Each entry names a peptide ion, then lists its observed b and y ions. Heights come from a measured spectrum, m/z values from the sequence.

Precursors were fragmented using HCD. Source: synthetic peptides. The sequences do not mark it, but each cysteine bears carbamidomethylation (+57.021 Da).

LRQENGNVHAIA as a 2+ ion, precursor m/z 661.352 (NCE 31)
203.139   9 y2
270.192   11 b2
274.176   5 y3
398.251   6 b3
406.704   42 b7++
411.235   57 y4
456.238   50 b8++
510.303   6 y5
524.768   999 b9++
527.294   17 b4
560.286   879 b10++
616.828   174 b11++
641.337   12 b5
698.358   14 b6
795.411   7 y8
812.401   141 b7
911.469   535 b8
1048.528   34 b9
1052.512   5 y10
1119.565   13 b10

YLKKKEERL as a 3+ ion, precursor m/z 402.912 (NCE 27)
277.155   49 b2
337.695   47 y5++
401.743   195 y6++
417.246   103 y3
465.790   999 y7++
522.332   892 y8++
546.288   200 y4
674.383   261 y5
802.478   230 y6

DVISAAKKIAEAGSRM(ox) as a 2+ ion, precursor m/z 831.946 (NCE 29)
166.053   162 y1
215.103   520 b2
322.154   30 y2
328.187   404 b3
415.219   226 b4
466.208   171 y4
486.256   158 b5
537.245   352 y5
553.803   197 y10++
557.293   367 b6
589.322   176 y11++
624.840   206 y12++
666.288   260 y6
668.356   617 y13++
685.388   70 b7
724.898   546 y14++
737.325   739 y7
749.423   391 b15++
774.432   417 y15++
813.483   541 b8
850.409   885 y8
926.567   402 b9
978.504   999 y9
997.604   183 b10
1106.599   399 y10
1126.647   180 b11
1177.636   318 y11
1197.684   48 b12
1248.673   142 y12
1335.705   162 y13

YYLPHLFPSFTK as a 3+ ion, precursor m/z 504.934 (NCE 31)
147.113   123 y1
248.160   142 y2
290.160   33 y5++
327.134   165 b2
337.668   59 b5++
394.211   15 b6++
395.229   50 y3
440.218   18 b3
467.745   5 b7++
482.261   59 y4
488.766   684 y8++
516.271   11 b8++
537.293   999 y9++
579.314   537 y5
593.835   136 y10++
674.330   57 b5
675.366   112 y11++
726.382   325 y6
787.414   29 b6
839.466   271 y7
934.482   14 b7
976.525   100 y8
1073.578   139 y9
1186.662   5 y10

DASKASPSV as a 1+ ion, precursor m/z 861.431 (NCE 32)
187.071   70 b2
205.118   31 y2
274.103   70 b3
302.171   185 y3
389.203   128 y4
402.198   200 b4
460.240   12 y5
473.235   520 b5
560.267   999 b6
588.335   105 y6
657.320   65 b7
675.367   93 y7
744.352   53 b8
746.404   43 y8